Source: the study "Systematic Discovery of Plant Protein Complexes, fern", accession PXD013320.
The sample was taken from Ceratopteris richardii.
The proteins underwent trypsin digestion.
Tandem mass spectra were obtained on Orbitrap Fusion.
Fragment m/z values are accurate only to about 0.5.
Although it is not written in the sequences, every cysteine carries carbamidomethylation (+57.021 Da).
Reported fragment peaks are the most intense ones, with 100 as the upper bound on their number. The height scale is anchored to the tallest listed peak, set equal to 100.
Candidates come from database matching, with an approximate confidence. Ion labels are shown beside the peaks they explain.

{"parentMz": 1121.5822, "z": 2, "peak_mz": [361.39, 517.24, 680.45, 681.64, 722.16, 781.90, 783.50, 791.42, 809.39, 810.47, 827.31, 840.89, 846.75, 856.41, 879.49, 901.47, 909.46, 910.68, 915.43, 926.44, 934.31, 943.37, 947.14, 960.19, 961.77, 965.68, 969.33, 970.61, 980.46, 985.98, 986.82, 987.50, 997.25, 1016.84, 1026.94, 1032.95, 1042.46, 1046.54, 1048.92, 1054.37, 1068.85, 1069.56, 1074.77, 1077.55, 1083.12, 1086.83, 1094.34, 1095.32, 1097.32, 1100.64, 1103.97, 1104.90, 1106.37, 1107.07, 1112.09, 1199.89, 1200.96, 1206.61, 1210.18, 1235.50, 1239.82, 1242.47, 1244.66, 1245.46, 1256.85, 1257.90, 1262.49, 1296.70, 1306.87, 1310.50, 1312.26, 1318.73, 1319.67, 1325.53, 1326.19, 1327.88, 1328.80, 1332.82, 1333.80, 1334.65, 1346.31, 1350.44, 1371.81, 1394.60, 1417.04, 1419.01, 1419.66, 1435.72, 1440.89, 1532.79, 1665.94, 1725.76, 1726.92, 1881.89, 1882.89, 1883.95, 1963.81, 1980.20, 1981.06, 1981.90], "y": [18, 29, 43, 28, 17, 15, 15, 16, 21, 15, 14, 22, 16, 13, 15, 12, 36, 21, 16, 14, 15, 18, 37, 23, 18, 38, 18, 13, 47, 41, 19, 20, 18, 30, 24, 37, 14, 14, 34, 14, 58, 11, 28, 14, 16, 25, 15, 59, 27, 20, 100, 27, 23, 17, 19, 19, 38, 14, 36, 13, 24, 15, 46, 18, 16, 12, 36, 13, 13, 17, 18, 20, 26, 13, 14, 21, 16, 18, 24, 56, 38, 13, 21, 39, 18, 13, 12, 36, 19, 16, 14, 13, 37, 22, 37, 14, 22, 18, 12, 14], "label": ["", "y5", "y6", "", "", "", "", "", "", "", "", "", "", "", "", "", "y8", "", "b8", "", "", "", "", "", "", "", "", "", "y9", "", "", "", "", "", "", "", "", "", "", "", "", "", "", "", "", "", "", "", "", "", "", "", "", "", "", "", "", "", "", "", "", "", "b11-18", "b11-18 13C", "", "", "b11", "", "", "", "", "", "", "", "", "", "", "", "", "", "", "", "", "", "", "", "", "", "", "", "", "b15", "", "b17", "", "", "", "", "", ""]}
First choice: DLFVAQQLAEFATQYGVVSR [near certain]
Mods: none | Molecular formula: C102H156N26O31 | Monoisotopic mass: 2241.1430 Da | Backbone bonds with an ion: 6 of 19 | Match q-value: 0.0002 | Protein: NAD(P)-binding domain-containing protein (KP509_19G051100, A0A8T2SNV0) | Location: 199-218 | Organism: Ceratopteris richardii | Residues the ladder does not order: D1-L8, A9-F11, T13-Q14, G16-V17, V18-R20